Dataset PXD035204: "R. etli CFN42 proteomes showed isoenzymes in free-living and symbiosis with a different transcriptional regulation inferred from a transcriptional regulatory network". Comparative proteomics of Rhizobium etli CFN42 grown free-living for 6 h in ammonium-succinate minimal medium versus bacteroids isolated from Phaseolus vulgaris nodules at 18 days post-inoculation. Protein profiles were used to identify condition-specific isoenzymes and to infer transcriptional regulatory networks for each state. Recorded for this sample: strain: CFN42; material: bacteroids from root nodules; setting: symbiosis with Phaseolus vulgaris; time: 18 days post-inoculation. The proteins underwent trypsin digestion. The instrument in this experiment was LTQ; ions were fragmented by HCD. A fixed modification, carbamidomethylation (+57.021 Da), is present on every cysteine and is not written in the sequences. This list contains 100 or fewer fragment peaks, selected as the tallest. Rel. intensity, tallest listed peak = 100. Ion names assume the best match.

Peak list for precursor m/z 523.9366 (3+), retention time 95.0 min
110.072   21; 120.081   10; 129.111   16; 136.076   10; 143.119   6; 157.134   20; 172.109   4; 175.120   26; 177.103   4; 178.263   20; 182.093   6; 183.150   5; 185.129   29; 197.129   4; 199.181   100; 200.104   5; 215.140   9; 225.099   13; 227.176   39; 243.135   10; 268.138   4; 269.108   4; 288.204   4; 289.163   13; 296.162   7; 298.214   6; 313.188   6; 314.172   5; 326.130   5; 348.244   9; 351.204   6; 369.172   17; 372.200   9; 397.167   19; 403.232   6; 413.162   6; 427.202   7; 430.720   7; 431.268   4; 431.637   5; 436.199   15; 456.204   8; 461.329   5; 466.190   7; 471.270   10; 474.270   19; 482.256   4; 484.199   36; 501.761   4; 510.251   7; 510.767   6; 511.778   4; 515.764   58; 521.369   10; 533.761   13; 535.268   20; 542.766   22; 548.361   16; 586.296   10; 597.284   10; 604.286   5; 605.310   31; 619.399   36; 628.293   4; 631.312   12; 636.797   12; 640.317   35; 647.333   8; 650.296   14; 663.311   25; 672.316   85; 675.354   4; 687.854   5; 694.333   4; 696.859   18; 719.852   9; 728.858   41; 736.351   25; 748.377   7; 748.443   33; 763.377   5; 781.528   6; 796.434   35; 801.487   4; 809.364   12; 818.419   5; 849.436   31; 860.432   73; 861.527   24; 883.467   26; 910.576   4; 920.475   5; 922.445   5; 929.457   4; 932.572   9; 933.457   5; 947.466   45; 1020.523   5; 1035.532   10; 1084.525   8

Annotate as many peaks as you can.
175.12 [y1 +R] | 289.16 [y3 +GG] | 436.20 [y4 +M(+15.99)] | 535.27 [y5 +V] | 268.14 [y5²⁺] | 650.30 [y6 +D] | 763.38 [y7 +L] | 860.43 [y8 +P] | 430.72 [y8²⁺] | 947.47 [y9 +S] | 1084.53 [y10 +H] | 542.77 [y10²⁺] | 636.80 [y12²⁺ +GM] | 672.32 [y13²⁺ +A] | 728.86 [y14²⁺ +L] | 227.18 [b2 +IL] | 298.21 [b3 +A] | 1035.53 [b10] | 372.20 [y4-CH4SO] | 471.27 [y5-CH4SO] | 586.30 [y6-CH4SO] | 796.43 [y8-CH4SO] | 883.47 [y9-CH4SO] | 929.46 [y9-H2O] | 1020.52 [y10-CH4SO] | 510.77 [y10-CH4SO²⁺] | 533.76 [y10-H2O²⁺] | 640.32 [y13-CH4SO²⁺] | 663.31 [y13-H2O²⁺] | 696.86 [y14-CH4SO²⁺] | 719.85 [y14-H2O²⁺] | 199.18 [a2] | 157.13 [int. LA-CO] | 185.13 [int. LA] | 225.10 [int. HS] | 269.11 [int. MH] | 326.13 [int. GMH] | 397.17 [int. AGMH] | 413.16 [int. GMHS] | 110.07 [imm. H]

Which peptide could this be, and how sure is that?
ILAGMHSPLDVM(+15.99)GGR (prob. 99%)
Likely co-fragmented peptide: QALMMAIDR/2 at m/z 524.77, with 200.10 [b2] | 313.19 [b3] | 403.23 [y3] | 474.27 [y4] | 605.31 [y5] | 736.35 [y6] | 849.44 [y7] | 920.48 [y8]